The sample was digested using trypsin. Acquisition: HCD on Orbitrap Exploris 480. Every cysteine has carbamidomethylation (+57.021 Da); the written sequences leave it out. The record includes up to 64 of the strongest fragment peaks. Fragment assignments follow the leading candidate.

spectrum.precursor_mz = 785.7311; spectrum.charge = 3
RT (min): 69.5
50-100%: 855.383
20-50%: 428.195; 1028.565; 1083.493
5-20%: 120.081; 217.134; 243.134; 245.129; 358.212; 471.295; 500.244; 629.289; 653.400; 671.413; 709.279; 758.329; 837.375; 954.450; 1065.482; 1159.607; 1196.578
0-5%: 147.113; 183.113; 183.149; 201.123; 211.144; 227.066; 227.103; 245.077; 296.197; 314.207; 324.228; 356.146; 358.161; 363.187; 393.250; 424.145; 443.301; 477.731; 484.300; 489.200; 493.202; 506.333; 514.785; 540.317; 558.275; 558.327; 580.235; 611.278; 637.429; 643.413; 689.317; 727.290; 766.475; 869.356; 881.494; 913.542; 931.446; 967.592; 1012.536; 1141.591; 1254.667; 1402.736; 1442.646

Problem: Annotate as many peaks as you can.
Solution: imm F = 120.081, y1 = 147.113, internal IS-H2O = 183.113, internal PI-CO = 183.149, internal IS = 201.123, internal PI = 211.144, a2 = 217.134, internal ED-H2O = 227.066, internal PE = 227.103, internal LE = 243.134, internal ED = 245.077, b2 = 245.129, internal IIS-H2O = 296.197, internal IIS = 314.207, internal PII = 324.228, internal PEE = 356.146, internal LED = 358.161, b3 = 358.212, y3 = 363.187, y7++ = 428.195, a4 = 443.301, b4 = 471.295, y8++ = 477.731, internal LEDM = 489.200, internal PEEH = 493.202, y4 = 500.244, b5-H2O = 540.317, b5 = 558.327, internal PEEHS = 580.235, y5-H2O = 611.278, y5 = 629.289, internal PIISIL = 637.429, a6 = 643.413, b6-H2O = 653.400, b6 = 671.413, internal PEEHSE = 709.279, y6 = 758.329, y7-H2O = 837.375, y7 = 855.383, b8 = 913.542, y8 = 954.450, b9 = 1028.565, y9-H2O = 1065.482, y9 = 1083.493, b10-H2O = 1141.591, b10 = 1159.607, y10 = 1196.578, b11-H2O = 1254.667, y12 = 1442.646

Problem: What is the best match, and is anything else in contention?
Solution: FPIISILEDMLEVPEEHSEK (very high)

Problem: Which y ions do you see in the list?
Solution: y1, y3, y4, y5, y6, y7, y8, y9, y10 and y12.

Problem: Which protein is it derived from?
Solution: (rape) hypothetical protein (DARMORV10_C09P64820.1, A0A816J642, Brassica napus), residues 6 to 25; number of other genes with the same peptide: 1.

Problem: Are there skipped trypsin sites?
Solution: None present.